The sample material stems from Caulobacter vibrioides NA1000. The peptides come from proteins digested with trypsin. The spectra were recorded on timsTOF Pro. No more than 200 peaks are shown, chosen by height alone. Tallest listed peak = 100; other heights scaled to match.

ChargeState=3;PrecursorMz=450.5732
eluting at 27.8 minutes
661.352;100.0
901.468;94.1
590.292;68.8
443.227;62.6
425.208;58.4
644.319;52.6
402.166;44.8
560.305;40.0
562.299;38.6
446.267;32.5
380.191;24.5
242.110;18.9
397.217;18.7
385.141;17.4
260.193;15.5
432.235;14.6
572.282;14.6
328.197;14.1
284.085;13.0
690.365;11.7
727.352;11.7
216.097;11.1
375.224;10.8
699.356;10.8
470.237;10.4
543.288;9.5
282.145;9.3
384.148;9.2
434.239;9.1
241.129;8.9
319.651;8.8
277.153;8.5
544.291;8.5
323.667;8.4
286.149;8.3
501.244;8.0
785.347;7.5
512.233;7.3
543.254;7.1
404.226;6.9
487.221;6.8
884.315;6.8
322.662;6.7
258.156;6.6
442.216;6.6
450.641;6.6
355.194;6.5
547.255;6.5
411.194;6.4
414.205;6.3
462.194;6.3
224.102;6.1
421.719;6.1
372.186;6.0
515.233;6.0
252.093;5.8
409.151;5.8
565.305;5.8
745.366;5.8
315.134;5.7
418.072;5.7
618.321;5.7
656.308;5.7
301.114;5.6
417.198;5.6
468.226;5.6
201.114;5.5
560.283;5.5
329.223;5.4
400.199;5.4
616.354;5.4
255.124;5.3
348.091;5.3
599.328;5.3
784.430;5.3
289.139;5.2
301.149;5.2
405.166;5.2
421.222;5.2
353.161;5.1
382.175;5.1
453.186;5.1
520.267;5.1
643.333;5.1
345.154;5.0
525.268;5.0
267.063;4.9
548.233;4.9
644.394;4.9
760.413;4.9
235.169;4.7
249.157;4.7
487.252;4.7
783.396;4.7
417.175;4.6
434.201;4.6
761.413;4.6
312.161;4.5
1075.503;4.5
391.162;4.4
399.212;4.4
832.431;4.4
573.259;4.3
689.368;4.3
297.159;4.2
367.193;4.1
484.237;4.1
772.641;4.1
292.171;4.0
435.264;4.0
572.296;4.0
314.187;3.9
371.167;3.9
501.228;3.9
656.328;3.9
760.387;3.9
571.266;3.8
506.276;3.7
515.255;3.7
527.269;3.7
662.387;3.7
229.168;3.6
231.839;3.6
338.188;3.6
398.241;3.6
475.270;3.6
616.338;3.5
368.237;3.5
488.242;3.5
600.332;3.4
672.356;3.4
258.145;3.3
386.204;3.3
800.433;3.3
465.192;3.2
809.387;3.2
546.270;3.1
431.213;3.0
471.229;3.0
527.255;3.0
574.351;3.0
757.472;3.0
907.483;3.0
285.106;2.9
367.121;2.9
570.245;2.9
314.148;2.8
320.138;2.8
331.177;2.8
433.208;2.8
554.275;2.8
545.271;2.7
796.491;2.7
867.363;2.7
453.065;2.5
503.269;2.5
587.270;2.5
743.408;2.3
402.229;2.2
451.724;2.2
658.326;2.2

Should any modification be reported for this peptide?
None.

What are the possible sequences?
KGAADFVTNADIK
ID confidence: 99%
Runners-up: nothing close

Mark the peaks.
ion	m/z
y6	661.352
b6	590.292
b5	443.227
b5-H2O	425.208
y6-NH3	644.319
y5	560.305
a6	562.299
y4	446.267
y2	260.193
b6-H2O	572.282
b4	328.197
y3	375.224
y5-NH3	543.288
y6-NH3++	322.662
NAD internal	301.114
y6-H2O	643.333
y7	760.413
y7 isotope	761.413
b6-NH3	573.259
b7	689.368
a3	229.168
b10++	488.242
VTNA internal	386.204
y8	907.483
y6++	331.177
ADFV internal	433.208
y7-NH3	743.408